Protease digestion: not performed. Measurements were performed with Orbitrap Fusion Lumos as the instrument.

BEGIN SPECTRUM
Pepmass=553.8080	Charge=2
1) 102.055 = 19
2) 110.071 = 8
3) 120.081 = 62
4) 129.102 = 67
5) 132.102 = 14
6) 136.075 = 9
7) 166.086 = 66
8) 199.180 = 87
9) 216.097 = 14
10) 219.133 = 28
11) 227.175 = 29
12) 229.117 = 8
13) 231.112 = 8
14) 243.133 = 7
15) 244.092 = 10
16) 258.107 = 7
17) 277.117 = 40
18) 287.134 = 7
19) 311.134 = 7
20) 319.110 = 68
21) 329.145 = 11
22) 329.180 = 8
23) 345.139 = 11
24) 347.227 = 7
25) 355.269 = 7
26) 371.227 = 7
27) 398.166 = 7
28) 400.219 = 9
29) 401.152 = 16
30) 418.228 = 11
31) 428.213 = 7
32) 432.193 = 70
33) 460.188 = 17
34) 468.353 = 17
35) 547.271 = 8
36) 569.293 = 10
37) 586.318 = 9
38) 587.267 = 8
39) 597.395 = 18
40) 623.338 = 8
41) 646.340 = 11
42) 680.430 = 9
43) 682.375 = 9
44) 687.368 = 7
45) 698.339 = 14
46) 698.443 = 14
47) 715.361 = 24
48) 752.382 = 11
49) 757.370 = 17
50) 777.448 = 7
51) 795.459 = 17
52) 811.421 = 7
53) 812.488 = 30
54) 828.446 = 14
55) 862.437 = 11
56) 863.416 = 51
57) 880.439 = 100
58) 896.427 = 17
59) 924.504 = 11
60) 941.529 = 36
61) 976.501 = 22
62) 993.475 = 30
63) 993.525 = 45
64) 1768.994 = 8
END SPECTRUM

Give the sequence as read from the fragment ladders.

The precursor appears at m/z 553.8080 with charge 2+; its neutral mass is 1105.601 Da.

Series: y; read from: C-terminus; start: water plus a proton (19.018):
y1 166.086: +147.068 = F
y? 880.439: +714.353 = an open gap
y? 993.525: +113.086 = L/I
Taking the last y ion from MH+ leaves 113.08 = L/I

In the b series, reading runs from the N-terminus and begins at a proton (1.007):
b2 227.175: +226.168 = tentatively L/I + L/I
b3 355.269: +128.094 = K
b4 468.353: +113.084 = L/I
b5 597.395: +129.042 = E
b6 698.443: +101.048 = T
b7 812.488: +114.045 = N
b8 941.529: +129.041 = E
The gap from the last b ion to the whole peptide (MH+, less water) is 147.07, which corresponds to F

The matched sequence, LLKLETNEF, has a theoretical mass of 1105.602 Da. The masses do not tell L from I, so that choice is not read from the ladders.

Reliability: high, 99%
Ion assignments:
m/z 166.086: y1
m/z 880.439: y7
m/z 993.525: y8
m/z 227.175: b2
m/z 355.269: b3
m/z 468.353: b4
m/z 597.395: b5
m/z 698.443: b6
m/z 812.488: b7
m/z 941.529: b8
m/z 277.117: y2-H2O
m/z 862.437: y7-H2O
m/z 863.416: y7-NH3
m/z 976.501: y8-NH3
m/z 680.430: b6-H2O
m/z 795.459: b7-NH3
m/z 924.504: b8-NH3
m/z 199.180: a2
m/z 216.097: TN internal
m/z 243.133: LE internal
m/z 244.092: NE internal
m/z 345.139: ETN internal
m/z 371.227: KLE internal
m/z 102.055: imm(E)
m/z 120.081: imm(F)